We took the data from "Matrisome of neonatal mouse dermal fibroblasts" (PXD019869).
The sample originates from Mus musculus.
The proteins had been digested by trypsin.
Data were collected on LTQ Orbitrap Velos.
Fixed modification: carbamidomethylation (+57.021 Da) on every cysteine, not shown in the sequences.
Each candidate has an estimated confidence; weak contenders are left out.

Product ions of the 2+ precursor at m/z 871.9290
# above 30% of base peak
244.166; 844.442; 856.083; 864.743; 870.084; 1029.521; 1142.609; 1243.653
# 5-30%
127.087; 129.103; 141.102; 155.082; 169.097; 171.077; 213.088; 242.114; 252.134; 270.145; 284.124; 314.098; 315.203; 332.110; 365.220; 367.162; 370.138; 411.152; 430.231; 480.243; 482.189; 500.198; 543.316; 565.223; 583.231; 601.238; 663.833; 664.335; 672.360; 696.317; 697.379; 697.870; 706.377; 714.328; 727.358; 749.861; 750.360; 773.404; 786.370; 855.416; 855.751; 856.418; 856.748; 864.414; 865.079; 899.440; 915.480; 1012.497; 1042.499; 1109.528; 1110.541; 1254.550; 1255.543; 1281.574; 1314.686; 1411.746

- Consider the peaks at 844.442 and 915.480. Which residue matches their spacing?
  For a gap of 71.038, the match is alanine (A), with residue mass 71.037.

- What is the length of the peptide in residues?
  17 residues.

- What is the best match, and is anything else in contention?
  ESDPATINAATEIDAPK
P(correct): 99%

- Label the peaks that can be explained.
  1029.521 [y10], 1142.609 [y11], 1243.653 [y12], 844.442 [y8], 244.166 [y2], 915.480 [y9], 252.134 [internal PAT-H2O], 270.145 [internal PAT], 411.152 [b4-H2O], 315.203 [y3], 773.404 [y7], 430.231 [y4], 169.097 [internal PA], 706.377 [y14 2+], 1314.686 [y13], 583.231 [b6-H2O], 543.316 [y5], 314.098 [b3-H2O], 482.189 [b5-H2O], 141.102 [internal PA-CO], 1411.746 [y14], 696.317 [b7-H2O], 1012.497 [y10-NH3], 284.124 [internal DPA], 714.328 [b7], 129.103 [y1-H2O], 500.198 [b5], 672.360 [y6], 332.110 [b3], 213.088 [internal DP]